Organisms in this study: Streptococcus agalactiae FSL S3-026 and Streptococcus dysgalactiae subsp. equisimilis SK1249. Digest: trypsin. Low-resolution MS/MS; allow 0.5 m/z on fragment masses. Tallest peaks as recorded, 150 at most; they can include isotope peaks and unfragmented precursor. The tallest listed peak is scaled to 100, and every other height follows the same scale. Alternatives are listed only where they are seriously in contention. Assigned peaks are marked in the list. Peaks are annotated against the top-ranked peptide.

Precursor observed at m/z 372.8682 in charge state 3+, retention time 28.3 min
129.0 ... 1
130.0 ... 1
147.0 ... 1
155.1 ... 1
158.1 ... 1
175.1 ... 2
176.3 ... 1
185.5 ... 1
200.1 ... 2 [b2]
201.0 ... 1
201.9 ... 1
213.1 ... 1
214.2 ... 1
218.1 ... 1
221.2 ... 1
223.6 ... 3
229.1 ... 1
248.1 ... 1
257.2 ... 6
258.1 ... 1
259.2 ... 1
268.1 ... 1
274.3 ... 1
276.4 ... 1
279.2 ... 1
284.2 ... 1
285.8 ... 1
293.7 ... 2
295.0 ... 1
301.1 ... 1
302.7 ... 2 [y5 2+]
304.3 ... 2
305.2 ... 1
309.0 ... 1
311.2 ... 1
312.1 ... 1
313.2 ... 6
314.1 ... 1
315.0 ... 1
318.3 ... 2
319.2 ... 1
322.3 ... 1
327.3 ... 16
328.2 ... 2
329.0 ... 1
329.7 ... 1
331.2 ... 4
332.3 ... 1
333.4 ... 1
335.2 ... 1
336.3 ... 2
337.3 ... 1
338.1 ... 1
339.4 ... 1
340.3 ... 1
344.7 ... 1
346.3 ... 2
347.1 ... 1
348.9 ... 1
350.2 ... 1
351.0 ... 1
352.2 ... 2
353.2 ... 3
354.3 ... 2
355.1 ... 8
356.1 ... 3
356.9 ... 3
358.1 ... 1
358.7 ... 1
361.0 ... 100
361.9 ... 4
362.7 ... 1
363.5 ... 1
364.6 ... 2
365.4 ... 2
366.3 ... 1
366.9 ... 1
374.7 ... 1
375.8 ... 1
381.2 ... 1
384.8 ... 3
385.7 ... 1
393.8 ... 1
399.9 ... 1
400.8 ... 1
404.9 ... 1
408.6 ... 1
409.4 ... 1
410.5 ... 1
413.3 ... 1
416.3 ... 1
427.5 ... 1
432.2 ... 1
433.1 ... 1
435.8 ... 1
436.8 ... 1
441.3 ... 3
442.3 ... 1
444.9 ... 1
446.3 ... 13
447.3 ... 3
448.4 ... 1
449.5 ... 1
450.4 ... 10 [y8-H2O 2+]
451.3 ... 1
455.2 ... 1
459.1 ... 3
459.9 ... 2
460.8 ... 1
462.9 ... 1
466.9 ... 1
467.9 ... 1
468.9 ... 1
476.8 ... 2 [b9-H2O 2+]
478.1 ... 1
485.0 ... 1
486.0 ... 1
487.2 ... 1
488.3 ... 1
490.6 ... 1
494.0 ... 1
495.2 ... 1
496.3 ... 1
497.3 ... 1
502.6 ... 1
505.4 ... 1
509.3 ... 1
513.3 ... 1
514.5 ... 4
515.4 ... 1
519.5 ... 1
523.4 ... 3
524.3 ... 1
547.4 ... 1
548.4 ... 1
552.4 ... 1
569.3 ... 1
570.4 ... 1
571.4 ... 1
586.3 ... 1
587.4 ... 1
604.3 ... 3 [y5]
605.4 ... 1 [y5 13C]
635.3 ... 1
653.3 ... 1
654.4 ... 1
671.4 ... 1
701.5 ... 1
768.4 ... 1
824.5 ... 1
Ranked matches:
* QAGQKISEQK (about even, 55%)